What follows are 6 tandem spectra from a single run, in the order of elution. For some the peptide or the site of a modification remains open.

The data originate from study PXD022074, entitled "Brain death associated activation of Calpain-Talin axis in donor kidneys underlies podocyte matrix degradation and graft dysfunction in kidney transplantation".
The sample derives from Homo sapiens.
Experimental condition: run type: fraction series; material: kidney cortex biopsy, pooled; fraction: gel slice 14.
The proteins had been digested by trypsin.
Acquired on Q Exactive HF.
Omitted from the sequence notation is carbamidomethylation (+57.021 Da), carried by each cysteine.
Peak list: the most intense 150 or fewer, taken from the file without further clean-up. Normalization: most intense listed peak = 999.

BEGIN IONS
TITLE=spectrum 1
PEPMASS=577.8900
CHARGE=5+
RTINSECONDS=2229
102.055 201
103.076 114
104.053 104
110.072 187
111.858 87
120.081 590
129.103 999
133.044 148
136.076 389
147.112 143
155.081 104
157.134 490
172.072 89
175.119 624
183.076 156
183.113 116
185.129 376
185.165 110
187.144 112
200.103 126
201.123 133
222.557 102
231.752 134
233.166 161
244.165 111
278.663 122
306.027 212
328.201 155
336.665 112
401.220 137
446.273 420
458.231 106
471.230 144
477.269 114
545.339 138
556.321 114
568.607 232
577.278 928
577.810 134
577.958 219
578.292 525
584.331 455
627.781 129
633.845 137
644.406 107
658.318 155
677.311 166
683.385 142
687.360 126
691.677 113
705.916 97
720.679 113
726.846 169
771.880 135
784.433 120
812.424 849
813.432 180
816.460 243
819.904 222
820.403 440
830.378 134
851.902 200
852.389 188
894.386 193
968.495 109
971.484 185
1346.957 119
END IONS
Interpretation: no confident match

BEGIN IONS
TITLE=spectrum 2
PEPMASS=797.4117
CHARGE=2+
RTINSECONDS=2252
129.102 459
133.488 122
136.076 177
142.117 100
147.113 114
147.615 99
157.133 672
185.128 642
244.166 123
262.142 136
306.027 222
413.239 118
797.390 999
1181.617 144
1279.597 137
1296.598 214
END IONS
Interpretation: ALIDYENSNKALDK, 0.90
Matched peaks: 147.113 y1; 262.142 y2; 1296.598 y11; 185.128 b2; 413.239 b4; 129.102 y1-H2O; 1279.597 y11-NH3; 157.133 a2; 136.076 Imm-Y

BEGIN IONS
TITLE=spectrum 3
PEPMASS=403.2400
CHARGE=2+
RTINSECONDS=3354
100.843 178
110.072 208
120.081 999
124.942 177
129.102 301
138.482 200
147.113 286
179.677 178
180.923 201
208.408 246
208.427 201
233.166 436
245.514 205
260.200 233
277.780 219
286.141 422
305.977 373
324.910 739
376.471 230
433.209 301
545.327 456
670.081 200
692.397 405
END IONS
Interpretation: unidentified

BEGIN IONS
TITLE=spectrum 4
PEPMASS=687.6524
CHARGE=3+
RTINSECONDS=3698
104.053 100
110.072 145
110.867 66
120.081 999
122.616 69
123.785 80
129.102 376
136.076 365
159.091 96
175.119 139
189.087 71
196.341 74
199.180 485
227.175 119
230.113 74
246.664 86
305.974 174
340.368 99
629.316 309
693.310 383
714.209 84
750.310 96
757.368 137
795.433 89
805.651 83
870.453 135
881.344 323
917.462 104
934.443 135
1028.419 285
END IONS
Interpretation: MKIDDM[+15.9949]MFVLQGQWM[+15.9949]R, 0.45 / M[+15.9949]KIDDMMFVLQGQWM[+15.9949]R, 0.40
Too few site-determining ions to place the modification firmly.
Matched peaks for the first candidate: 175.119 y1; 693.310 y5; 934.443 y7; 750.310 b6; 881.344 b7; 1028.419 b8; 629.316 y5-CH4SO; 757.368 y6-CH4SO; 870.453 y7-CH4SO; 104.053 Imm-M; 120.081 Imm-F; 159.091 Imm-W

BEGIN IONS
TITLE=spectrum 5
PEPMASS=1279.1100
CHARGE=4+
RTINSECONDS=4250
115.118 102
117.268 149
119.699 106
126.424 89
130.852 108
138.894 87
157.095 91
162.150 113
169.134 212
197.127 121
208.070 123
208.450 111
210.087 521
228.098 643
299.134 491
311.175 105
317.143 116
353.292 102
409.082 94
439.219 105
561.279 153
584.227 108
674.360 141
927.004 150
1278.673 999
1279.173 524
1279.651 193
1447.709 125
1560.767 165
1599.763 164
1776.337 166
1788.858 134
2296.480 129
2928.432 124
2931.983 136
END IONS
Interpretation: no confident match

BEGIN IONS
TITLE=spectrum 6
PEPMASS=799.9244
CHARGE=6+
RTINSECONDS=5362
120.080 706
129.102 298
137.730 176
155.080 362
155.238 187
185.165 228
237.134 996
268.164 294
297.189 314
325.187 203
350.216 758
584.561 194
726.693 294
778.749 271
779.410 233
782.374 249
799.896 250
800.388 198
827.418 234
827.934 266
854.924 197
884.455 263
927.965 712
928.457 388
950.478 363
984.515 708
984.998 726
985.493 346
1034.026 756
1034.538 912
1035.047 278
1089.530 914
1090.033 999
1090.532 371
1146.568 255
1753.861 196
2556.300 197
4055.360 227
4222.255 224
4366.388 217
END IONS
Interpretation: not identified